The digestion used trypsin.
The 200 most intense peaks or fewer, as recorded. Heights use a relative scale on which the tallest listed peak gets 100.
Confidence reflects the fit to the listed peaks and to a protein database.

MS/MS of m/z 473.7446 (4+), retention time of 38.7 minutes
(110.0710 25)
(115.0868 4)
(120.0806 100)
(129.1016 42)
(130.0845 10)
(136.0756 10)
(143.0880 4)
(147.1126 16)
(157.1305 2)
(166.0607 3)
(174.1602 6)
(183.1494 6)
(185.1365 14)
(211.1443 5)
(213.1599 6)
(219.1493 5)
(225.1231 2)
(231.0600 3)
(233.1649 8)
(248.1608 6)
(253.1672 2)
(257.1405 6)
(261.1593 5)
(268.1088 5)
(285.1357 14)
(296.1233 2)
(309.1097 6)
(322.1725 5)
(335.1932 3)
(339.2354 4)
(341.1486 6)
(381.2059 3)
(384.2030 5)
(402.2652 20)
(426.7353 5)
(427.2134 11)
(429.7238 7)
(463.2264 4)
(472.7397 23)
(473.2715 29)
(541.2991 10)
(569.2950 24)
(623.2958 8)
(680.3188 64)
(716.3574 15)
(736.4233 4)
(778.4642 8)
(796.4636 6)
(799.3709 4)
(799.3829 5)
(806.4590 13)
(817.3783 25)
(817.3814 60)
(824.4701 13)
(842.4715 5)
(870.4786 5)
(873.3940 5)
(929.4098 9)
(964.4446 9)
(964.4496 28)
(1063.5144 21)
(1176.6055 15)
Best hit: DDKPLFLVFHGGSGSSTK (confidence 99%)
Chemical formula: C85H130N22O27 | Calculated monoisotopic mass: 1890.9476 Da | Matched intensity: 65% | Backbone bonds with an ion: 11 of 17 | Observed mass: 1890.949 Da | Stretches of unproven order: K3-L5, G12-S15
Assigned peaks:
| m/z | ion |
|---|---|
| 147.1126 | y1+ |
| 248.1608 | y2+ |
| 335.1932 | y3+ |
| 623.2958 | y7+ |
| 680.3188 | y8+ |
| 817.3814 | y9+ |
| 964.4496 | y10+ |
| 1063.5144 | y11+ |
| 1176.6055 | y12+ |
| 231.0600 | b2+ |
| 569.2950 | b5+ |
| 716.3574 | b6+ |
| 129.1016 | y1-H2O+ |
| 130.0845 | y1-NH3+ |
| 799.3709 | y9-H2O+ |
| 341.1486 | b3-H2O+ |
| 541.2991 | a5+ |
| 183.1494 | internal-PL-CO |
| 211.1443 | internal-PL |
| 213.1599 | internal-LV |
| 233.1649 | internal-LF-CO |
| 257.1405 | internal-FH-CO |
| 261.1593 | internal-LF |
| 285.1357 | internal-FH |
| 384.2030 | internal-VFH |
| 110.0710 | imm. H |
| 120.0806 | imm. F |